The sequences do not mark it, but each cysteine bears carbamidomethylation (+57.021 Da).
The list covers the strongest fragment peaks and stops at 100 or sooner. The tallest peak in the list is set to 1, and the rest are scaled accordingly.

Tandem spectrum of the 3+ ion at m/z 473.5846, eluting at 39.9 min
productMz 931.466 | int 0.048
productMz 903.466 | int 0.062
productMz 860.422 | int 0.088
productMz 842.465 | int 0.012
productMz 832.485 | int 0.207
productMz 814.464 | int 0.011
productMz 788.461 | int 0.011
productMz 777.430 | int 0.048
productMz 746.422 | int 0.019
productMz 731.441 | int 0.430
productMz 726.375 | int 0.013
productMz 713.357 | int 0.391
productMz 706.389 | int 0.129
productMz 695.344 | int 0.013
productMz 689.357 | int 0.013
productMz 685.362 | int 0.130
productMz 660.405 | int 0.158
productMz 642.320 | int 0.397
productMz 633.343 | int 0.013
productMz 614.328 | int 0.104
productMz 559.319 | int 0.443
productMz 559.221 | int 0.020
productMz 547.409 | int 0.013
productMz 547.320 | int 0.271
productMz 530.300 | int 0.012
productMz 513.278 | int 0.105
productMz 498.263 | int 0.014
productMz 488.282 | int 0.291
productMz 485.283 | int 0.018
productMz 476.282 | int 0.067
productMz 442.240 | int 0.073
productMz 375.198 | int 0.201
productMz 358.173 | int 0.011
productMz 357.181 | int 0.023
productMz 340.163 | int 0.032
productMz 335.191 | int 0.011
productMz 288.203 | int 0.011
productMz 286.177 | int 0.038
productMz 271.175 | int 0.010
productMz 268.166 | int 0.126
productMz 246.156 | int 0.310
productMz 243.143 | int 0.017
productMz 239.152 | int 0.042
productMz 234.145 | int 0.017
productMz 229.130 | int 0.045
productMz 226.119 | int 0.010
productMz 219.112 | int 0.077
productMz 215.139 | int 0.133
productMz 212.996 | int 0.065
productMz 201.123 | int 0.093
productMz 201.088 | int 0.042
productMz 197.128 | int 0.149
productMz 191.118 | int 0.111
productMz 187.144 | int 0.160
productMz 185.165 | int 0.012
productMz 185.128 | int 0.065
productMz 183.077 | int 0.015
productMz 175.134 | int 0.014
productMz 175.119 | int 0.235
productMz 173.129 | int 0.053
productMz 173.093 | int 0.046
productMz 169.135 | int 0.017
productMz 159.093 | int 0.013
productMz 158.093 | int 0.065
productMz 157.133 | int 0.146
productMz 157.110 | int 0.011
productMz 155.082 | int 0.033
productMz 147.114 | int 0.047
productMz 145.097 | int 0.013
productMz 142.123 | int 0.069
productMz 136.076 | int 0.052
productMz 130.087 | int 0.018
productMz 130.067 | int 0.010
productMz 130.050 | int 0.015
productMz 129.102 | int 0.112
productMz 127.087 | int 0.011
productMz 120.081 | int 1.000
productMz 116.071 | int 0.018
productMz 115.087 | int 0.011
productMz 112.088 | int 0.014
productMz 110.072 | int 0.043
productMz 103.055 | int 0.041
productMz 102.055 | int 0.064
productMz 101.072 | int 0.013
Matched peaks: 175.119 is y1; 246.156 is y2; 375.198 is y3; 488.282 is y4; 559.319 is y5; 706.389 is y6; 777.430 is y7; 442.240 is b4; 513.278 is b5; 642.320 is b6; 713.357 is b7; 357.181 is b7^2+; 860.422 is b8; 931.466 is b9; 157.110 is y1-18; 158.093 is y1-17; 229.130 is y2-17; 358.173 is y3-17; 689.357 is y6-17; 239.152 is b2-17; 120.081 is b2-17^2+; 695.344 is b7-18; 485.283 is a5; 614.328 is a6; 685.362 is a7; 903.466 is a9; 157.133 is AI-28 internal; 173.093 is EA-28 internal; 183.077 is EA-18 internal; 185.128 is AI internal; 191.118 is AF-28 internal; 201.088 is EA internal; 219.112 is AF internal; 102.055 is imm(E); 112.088 is imm(R-17)
Rank 1: VRGEAEAFAIEAR (99%)
Modified residues: none; Calculated monoisotopic mass: 1417.7314 Da; Bond coverage: 9 of 12; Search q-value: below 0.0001; Source protein: Band 7 domain-containing protein (DPMN_150656, A0A9D4FI36); Position in protein: 319-331; Species: Dreissena polymorpha; Precursor neutral mass: 1417.732 Da

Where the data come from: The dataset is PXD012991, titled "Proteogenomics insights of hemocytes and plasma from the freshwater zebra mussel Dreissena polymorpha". Sample source (organism): Dreissena polymorpha. Proteins were subjected to digestion with trypsin. Acquired on Q Exactive.